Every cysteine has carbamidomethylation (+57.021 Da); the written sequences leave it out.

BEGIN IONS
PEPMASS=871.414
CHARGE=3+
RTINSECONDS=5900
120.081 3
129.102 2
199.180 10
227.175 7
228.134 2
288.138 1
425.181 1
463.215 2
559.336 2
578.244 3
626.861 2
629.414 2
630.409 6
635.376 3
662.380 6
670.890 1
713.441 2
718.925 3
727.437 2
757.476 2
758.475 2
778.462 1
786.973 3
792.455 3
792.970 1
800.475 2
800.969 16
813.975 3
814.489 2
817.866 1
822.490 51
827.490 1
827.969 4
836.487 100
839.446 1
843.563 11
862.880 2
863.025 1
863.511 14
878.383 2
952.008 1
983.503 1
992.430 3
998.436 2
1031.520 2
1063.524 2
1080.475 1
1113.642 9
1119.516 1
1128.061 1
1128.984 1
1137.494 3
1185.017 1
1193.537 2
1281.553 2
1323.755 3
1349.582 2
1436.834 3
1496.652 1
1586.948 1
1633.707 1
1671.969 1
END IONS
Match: LLINYFSQHFDEINSNVDDNSK
Chance of being right: 0.90
Monoisotopic mass: 2611.2191 Da
Backbone bonds with an ion: 9 of 21
Source protein: Uncharacterized protein LOC113498285 (LOC113498285, A0A7E5W162)
Position in protein: 672-693
Taxon: Trichoplusia ni
Observed mass: 2611.220 Da
Residues whose order the peaks leave open: I3-Y5, F6-Q8, D11-I13, S15-V17, D19-K22
What each peak is:
ion	m/z
immonium F	120.081
y1-H2O	129.102
a2	199.180
b2	227.175
y4	463.215
y5	578.244
y8	878.383
y9	992.430
y17++	998.436
y20-NH3++	1185.017
y20++	1193.537
y12	1349.582
y13	1496.652
y14	1633.707

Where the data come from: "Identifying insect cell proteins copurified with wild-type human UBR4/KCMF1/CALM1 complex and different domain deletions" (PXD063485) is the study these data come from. The analysed material came from Trichoplusia ni. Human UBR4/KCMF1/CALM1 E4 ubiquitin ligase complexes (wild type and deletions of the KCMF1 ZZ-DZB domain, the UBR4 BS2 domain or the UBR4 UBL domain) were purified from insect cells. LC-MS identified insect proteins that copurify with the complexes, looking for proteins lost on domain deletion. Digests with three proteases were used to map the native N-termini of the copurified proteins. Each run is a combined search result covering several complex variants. The peptides come from proteins digested with trypsin. Spectra were recorded on Orbitrap Exploris 480 using HCD fragmentation.